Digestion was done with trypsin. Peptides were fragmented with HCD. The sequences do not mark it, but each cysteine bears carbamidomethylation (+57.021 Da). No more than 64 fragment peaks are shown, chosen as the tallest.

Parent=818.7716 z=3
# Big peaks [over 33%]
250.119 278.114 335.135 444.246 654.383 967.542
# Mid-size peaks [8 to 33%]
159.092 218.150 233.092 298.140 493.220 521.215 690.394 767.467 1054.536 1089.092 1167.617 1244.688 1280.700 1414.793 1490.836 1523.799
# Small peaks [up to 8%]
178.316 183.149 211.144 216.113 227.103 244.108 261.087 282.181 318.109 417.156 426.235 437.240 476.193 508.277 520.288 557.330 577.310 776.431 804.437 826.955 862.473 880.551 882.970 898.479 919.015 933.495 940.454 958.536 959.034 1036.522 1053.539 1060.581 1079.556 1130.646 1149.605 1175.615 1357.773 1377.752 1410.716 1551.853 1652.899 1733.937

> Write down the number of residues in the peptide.
Peptide length = 22 residues.

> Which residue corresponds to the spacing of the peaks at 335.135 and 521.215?
The match is tryptophan (W): gap 186.080, residue mass 186.079.

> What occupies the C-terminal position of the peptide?
The residue is lysine (K).

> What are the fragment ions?
218.150 is y2 +AK; 444.246 is y4 +PE; 557.330 is y5 +I; 654.383 is y6 +P; 767.467 is y7 +L; 880.551 is y8 +L; 1130.646 is y10 +YS; 1244.688 is y11 +N; 1357.773 is y12 +I; 1414.793 is y13 +G; 1551.853 is y14 +H; 776.431 is y14 2+; 1652.899 is y15 +T; 826.955 is y15 2+; 862.473 is y16 2+ +A; 919.015 is y17 2+ +L; 967.542 is y18 2+ +P; 1060.581 is y19 2+ +W; 1089.092 is y20 2+ +G; 278.114 is b2 +NY; 335.135 is b3 +G; 521.215 is b4 +W; 426.235 is y4-H2O; 958.536 is y18-H2O 2+; 959.034 is y18-NH3 2+; 261.087 is b2-NH3; 318.109 is b3-NH3; 250.119 is a2; 493.220 is a4; 183.149 is int(PL-CO); 211.144 is int(PL); 216.113 is int(GW-CO); 227.103 is int(PE); 244.108 is int(GW); 282.181 is int(PLA); 298.140 is int(PEA); 437.240 is int(PIPE); 508.277 is int(PIPEA); 520.288 is int(PLATH); 577.310 is int(PLATHG); 159.092 is imm W

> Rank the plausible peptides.
NYGWPLATHGINYSLLPIPEAK (good, 90%)

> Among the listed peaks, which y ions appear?
y2, y4, y5, y6, y7, y8, y10, y11, y12, y13, y14, y15, y16, y17, y18, y19 and y20.

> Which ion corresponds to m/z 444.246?
m/z 444.246 is assigned as y4, that is, the last 4 residues (PEAK), charge 1+.

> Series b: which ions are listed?
b2, b3 and b4.

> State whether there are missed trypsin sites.
None present.